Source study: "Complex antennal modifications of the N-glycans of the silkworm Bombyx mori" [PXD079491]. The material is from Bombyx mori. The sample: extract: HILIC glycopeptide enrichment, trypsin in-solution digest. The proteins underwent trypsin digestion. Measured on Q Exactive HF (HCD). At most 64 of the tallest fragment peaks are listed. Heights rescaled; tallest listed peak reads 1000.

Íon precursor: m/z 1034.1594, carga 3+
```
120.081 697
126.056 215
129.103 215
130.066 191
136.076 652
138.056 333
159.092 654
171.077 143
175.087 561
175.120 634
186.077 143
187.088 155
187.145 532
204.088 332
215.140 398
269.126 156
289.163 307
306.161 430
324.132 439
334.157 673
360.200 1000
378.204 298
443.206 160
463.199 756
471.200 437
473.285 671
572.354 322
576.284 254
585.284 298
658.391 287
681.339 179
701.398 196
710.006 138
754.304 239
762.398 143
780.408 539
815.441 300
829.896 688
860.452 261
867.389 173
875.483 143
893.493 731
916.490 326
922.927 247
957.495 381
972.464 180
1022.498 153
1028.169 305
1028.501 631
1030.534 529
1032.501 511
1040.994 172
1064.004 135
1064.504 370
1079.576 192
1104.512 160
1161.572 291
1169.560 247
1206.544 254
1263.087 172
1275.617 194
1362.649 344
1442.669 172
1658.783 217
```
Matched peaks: [(175.120, "y1+"), (289.163, "y2+"), (360.200, "y3+"), (473.285, "y4+"), (572.354, "y5+"), (701.398, "y6+"), (815.441, "y7+"), (916.490, "y8+"), (1030.534, "y9+"), (1161.572, "y10+"), (1275.617, "y11+"), (1362.649, "y12+"), (1104.512, "y20++"), (324.132, "b3+"), (471.200, "b4+"), (681.339, "b6+"), (780.408, "b7+"), (893.493, "b8+"), (1079.576, "b9+"), (762.398, "b7-H2O+"), (875.483, "b8-H2O+"), (443.206, "a4+"), (1028.169, "parent-H2O+++"), (1028.501, "parent-NH3+++"), (120.081, "Imm-F"), (159.092, "Imm-W")]
What it could be:
1. EGHFPLVIWQTGSGTQSNMNTNEVIANR - 90%
Elemental formula: C133H206N40O44S | Monoisotopic mass: 3099.4832 Da | Precursor error: -8.7 ppm | Bond coverage: 18 of 27 | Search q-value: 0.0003 | Neutral mass: 3099.456 Da
Another precursor seems to contribute: FWEIISDEHGIDPTGAYHGDSDLQLER, 3+, precursor 1034.15. Ions: b2+ 334.157, b3+ 463.199, b4+ 576.284, y5+ 658.391, y7+ 860.452, y9+ 1032.501, y10+ 1169.560, b12+ 1442.669, y15+ 1658.783